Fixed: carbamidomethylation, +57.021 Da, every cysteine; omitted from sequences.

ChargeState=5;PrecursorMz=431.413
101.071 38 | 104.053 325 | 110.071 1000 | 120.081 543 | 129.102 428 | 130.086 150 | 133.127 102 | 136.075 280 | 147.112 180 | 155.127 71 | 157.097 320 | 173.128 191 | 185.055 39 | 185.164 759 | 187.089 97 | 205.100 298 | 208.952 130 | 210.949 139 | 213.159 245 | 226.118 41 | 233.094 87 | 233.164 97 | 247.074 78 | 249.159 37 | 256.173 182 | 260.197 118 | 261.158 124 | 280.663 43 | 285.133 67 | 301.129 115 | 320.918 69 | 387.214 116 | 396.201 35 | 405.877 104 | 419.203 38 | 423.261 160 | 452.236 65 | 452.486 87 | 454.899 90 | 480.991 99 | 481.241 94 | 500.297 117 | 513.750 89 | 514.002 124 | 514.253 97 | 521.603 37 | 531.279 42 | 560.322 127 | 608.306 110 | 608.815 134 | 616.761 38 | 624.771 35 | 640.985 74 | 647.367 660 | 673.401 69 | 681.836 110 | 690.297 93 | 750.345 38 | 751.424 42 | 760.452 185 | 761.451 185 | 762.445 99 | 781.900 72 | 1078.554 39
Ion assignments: imm(H) 110.071 | imm(F) 120.081 | y1-H2O 129.102 | imm(M) 104.053 | a2 205.100 | imm(Y) 136.075 | y1 147.112 | y3 423.261 | y1-NH3 130.086 | y4 560.322 | internal FI 261.158 | y2 260.197 | internal HY 301.129 | y10++ 681.836 | y9++ 608.306 | y9+++ 405.877 | internal FI-CO 233.164 | y10+++ 454.899 | b2 233.094 | internal MD 247.074 | y15+++ 640.985 | y12++ 781.900 | y5 673.401 | internal FH 285.133 | y4++ 280.663 | y8 1078.554 | y12+++ 521.603
Peptide call: TMDDKTVFHEEFIHYLK
Confidence: 99%
PTMs: none
Chemical formula: C99H145N23O29S
Explained intensity: 50%
Backbone bonds with an ion: 10 of 16
Source protein: Condensin complex subunit 3 (NCAPG, Q9BPX3)
Taxon: Homo sapiens
Precursor neutral mass: 2152.029 Da
Order not fixed by the main ion series: T1-M2, D3-K5, T6-V7, E10-F12

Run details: The sample was sourced from Homo sapiens. Sample conditions: extract: whole proteome; method: triplex SILAC (light/medium/heavy), basic reversed-phase fractionation, Q Exactive; silac mix: light lenalidomide 1 uM, medium lenalidomide 10 uM, heavy DMSO; fraction: 10. The peptides come from proteins digested with trypsin. Fragmentation by HCD.